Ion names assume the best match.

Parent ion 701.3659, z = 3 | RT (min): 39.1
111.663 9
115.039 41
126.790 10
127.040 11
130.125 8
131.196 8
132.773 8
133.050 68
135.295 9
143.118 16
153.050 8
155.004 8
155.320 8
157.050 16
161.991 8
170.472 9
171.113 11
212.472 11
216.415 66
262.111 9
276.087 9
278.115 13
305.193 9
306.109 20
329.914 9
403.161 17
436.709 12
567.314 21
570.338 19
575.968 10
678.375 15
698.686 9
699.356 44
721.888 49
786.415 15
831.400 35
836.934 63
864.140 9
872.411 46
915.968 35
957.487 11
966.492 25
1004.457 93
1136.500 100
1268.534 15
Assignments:
y10++: 570.338
y12++ +SE: 678.375
y13++ +S: 721.888
y14++ +E: 786.415
y15++ +T: 836.934
y18++ +TSA: 966.492
b2 +AV: 171.113
b18++: 915.968
y18-H2O++: 957.487
a2: 143.118
Proposed peptides:
- AVTSATESSEPTATNKRVPR (0.90)
Mods: none
Elemental formula: C86H148N28O33
Mass error: -0.2 ppm
Matched intensity: 25%
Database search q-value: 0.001
Observed mass: 2101.076 Da
Stretches of unproven order: A1-V2, T3-A5, S9-E10, P11-V18, P19-R20

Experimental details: Taxon: Arabidopsis thaliana. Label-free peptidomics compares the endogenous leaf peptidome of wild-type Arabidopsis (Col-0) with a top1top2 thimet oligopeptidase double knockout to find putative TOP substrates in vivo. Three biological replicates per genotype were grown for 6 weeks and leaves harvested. Sample conditions: strain: Col-0; material: leaf (rosette); time: 6 weeks; extract: TCA/acetone extract, SCX peptide enrichment. The peptides result from digestion with trypsin. MS/MS acquired on Q Exactive HF-X.